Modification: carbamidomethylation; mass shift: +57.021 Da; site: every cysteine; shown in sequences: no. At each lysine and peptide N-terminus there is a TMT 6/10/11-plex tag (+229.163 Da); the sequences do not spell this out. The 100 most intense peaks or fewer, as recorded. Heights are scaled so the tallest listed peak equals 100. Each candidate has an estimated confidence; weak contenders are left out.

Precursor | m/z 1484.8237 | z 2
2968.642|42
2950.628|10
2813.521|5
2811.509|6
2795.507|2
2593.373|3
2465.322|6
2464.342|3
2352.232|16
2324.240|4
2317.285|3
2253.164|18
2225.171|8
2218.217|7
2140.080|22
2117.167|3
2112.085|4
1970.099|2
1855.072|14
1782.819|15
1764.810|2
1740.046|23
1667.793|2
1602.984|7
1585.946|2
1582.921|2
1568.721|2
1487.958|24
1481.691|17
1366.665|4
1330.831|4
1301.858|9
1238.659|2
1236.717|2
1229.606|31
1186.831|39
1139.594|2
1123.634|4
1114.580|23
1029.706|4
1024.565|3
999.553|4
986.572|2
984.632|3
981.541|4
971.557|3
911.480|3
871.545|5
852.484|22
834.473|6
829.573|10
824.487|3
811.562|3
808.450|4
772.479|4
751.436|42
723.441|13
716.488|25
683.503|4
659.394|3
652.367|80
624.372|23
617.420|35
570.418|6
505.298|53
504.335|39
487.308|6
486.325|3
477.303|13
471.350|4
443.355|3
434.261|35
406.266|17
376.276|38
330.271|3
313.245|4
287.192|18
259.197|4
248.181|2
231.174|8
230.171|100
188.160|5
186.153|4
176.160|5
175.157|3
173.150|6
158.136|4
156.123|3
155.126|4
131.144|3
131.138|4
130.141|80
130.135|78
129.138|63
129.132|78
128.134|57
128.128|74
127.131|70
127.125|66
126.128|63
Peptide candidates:
- GFAFVTFDDHDSVDKIVIQK (prob. 0.99)
Chemical formula: C129[13C]12H217N28[15N]3O38
Intensity explained: 93%
Peak assignments: 126.128 (tag reporter), 127.125 (tag reporter), 127.131 (tag reporter), 128.128 (tag reporter), 128.134 (tag reporter), 129.132 (tag reporter), 129.138 (tag reporter), 130.135 (tag reporter), 130.141 (tag reporter), 131.138 (tag reporter), 131.144 (tag reporter), 230.171 (whole tag), 231.174 (whole tag M+1), 259.197 (a1), 287.192 (b1), 376.276 (y1), 406.266 (a2), 434.261 (b2), 443.355 (internal KI-CO), 471.350 (internal KI), 477.303 (a3), 486.325 (y2-H2O), 487.308 (y2-NH3), 504.335 (y2), 505.298 (b3), 570.418 (internal KIV), 617.420 (y3), 624.372 (a4), 652.367 (b4), 659.394 (internal SVDK), 683.503 (internal KIVI), 716.488 (y4), 723.441 (a5), 751.436 (b5), 824.487 (a6), 829.573 (y5), 834.473 (b6-H2O), 852.484 (b6), 971.557 (a7), 981.541 (b7-H2O), 999.553 (b7), 1114.580 (b8), 1186.831 (y6), 1229.606 (b9), 1301.858 (y7), 1366.665 (b10), 1481.691 (b11), 1487.958 (y9), 1568.721 (b12), 1585.946 (y10-NH3), 1602.984 (y10), 1667.793 (b13), 1740.046 (y11), 1764.810 (b14-H2O), 1782.819 (b14), 1855.072 (y12), 1970.099 (y13), 2112.085 (a15), 2117.167 (y14), 2140.080 (b15), 2218.217 (y15), 2225.171 (a16), 2253.164 (b16), 2317.285 (y16), 2324.240 (a17), 2352.232 (b17), 2464.342 (y17), 2465.322 (b18), 2593.373 (b19), 2968.642 (precursor)

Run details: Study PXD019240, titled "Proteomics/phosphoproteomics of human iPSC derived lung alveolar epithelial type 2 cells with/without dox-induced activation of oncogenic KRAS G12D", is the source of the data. Source organism: Homo sapiens. Enzyme: trypsin. Recorded on Q Exactive HF-X. Note that fragments of known charge are reported as if singly charged.